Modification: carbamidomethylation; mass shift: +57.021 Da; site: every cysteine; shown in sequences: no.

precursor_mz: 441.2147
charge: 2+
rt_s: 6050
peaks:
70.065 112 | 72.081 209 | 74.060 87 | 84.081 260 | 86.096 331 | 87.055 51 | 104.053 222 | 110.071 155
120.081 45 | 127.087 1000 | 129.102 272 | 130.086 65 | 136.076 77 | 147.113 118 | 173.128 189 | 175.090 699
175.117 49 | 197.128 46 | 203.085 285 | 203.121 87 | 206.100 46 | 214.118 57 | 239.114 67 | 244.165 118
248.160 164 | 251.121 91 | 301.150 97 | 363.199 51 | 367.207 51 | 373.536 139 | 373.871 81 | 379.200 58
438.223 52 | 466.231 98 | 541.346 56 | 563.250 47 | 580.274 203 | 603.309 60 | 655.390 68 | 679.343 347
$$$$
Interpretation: AMVNSMTK
Posterior probability: 99%
Chemical formula: C35H64N10O12S2 | Precursor error: +0.2 ppm | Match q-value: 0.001 | Organism: Helicobacter pylori | Precursor neutral mass: 880.415 Da | Stretches of unproven order: A1-M2
Annotated peaks: Imm-V 72.081, Imm-T 74.060, Imm-K-NH3 84.081, Imm-N 87.055, Imm-M 104.053, y1-H2O 129.102, y1-NH3 130.086, y1 147.113, a2 175.090, b2 203.085, y2 248.160, internal-VNS 301.150, y3 379.200, y4 466.231, y5-NH3 563.250, y5 580.274, y6 679.343

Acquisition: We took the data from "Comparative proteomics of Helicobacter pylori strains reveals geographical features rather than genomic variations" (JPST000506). Sample details: organism: Helicobacter pylori. Peptides were generated by digestion with trypsin.